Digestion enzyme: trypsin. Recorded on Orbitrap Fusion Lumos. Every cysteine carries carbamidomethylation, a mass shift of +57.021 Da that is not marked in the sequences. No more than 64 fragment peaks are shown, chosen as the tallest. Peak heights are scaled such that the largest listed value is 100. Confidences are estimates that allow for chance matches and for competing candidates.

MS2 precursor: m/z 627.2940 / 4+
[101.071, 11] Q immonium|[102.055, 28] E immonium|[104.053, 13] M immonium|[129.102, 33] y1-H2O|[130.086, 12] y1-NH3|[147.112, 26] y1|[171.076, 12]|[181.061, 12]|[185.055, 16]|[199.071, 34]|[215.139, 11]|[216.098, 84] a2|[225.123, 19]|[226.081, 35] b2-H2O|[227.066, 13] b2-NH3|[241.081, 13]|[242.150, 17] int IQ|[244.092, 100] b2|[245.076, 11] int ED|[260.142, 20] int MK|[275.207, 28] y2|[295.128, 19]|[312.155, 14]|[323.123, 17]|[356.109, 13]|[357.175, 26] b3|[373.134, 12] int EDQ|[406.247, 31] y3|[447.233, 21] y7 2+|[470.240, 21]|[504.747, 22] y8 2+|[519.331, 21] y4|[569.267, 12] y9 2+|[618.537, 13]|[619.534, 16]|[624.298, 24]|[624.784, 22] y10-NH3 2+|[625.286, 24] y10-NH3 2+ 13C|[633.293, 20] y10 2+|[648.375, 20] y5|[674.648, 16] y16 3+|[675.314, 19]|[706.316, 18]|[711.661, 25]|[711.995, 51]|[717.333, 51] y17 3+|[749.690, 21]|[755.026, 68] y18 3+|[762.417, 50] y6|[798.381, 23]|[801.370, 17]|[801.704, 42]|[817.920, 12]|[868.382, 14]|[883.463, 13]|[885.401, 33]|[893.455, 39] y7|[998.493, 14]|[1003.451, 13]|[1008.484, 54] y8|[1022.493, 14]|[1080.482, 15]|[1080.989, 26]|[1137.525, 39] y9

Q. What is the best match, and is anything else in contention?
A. NEIQNRLEEDQEDMNELMKK (very strong, 99%)

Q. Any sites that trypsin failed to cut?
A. It contains 2, located after R6 and K19.